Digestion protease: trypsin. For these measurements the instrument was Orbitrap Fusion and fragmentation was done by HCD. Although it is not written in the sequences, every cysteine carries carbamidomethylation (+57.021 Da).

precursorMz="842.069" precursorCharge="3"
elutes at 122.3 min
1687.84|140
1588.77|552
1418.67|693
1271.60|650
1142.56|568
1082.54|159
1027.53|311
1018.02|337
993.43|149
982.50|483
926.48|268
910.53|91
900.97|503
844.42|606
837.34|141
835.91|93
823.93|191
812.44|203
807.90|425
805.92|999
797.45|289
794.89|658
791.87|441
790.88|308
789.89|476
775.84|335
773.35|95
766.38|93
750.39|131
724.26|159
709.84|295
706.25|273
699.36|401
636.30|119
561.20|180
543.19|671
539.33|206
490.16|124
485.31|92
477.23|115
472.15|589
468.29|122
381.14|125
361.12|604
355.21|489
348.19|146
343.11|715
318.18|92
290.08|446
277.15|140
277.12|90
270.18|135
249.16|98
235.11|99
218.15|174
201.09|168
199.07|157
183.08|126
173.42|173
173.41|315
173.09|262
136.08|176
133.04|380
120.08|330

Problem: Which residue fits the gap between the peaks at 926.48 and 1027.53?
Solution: The two peaks differ by 101.05; this matches threonine (T), residue mass 101.05.

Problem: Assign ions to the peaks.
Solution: y2+ +AK 218.15; y3+ +H 355.21; y4+ +I 468.29; y5+ +A 539.33; y6+ +C 699.36; y7+ +L 812.44; y8+ +N 926.48; y9+ +T 1027.53; y10+ +D 1142.56; y11+ +E 1271.60; y11++ 636.30; y12+ +F 1418.67; y12++ 709.84; y13++ +L 766.38; y14+ +G 1588.77; y14++ 794.89; y15+ +V 1687.84; y15++ 844.42; y16++ +L 900.97; y17++ +Y 982.50; y18++ +A 1018.02; y19++ +E 1082.54; b2+ +EA 201.09; b3+ +C 361.12; b4+ +E 490.16; b5+ +A 561.20; b6+ +Y 724.26; b7+ +L 837.34; b9+ +VG 993.43; y15-NH3++ 835.91; b2-H2O+ 183.08; b3-H2O+ 343.11; b4-H2O+ 472.15; b5-H2O+ 543.19; b6-H2O+ 706.25; a2+ 173.09; internal AY 235.11; internal YL-CO 249.16; internal LVG 270.18; internal FE 277.12; internal YL 277.15; internal CE 290.08; internal GLF 318.18; internal AYL 348.19; internal EAYL 477.23; imm. F 120.08; imm. C(cam) 133.04; imm. Y 136.08

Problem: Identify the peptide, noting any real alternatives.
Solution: EACEAYLVGLFEDTNLCAIHAK
Probability: 0.99

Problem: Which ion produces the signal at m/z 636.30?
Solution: The peak at m/z 636.30 is the ion y11++, which here means the last 11 residues (EDTNLCAIHAK), charge 2+.

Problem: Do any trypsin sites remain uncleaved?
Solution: Count: 0.

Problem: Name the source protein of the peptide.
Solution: Histone H3.1 (H3C1, P68431), residues 95 to 116.